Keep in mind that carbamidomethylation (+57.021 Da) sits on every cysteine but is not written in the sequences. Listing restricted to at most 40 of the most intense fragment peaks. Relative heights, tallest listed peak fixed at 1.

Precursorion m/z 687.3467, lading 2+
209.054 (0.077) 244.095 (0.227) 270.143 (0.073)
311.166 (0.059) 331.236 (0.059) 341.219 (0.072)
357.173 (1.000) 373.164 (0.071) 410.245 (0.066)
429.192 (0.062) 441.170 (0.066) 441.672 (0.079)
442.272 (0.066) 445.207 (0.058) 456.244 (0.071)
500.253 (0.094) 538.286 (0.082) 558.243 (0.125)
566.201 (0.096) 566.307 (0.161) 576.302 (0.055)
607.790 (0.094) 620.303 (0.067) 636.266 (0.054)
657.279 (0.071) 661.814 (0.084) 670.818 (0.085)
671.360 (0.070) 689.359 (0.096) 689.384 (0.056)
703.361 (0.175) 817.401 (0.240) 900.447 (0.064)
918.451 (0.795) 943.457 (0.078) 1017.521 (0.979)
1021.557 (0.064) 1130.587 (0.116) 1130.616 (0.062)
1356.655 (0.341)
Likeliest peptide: DQLVTNQDEALK (high, 99%)
Mods: none
Chemical formula: C57H96N16O23
Precursor mass error: -3.3 ppm
Intensity explained: 62%
Protein match: Iron complex outermembrane recepter protein (SAMN05444388_11291, A0A1M5TY00)
Species: Flavobacterium johnsoniae
Matched peaks:
244.095  b(2)
331.236  y(3)
341.219  int QLV
357.173  b(3)
442.272  y(4)-H2O
456.244  b(4)
500.253  y(9)-H2O^2
703.361  y(6)
817.401  y(7)
900.447  y(8)-H2O
918.451  y(8)
1017.521  y(9)
1130.616  y(10)

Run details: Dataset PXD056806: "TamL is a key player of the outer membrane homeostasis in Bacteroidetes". Sample origin: Flavobacterium johnsoniae. Recorded for this sample: medium: CYE medium. Digestion was done with trypsin. Analysis was carried out on timsTOF Pro.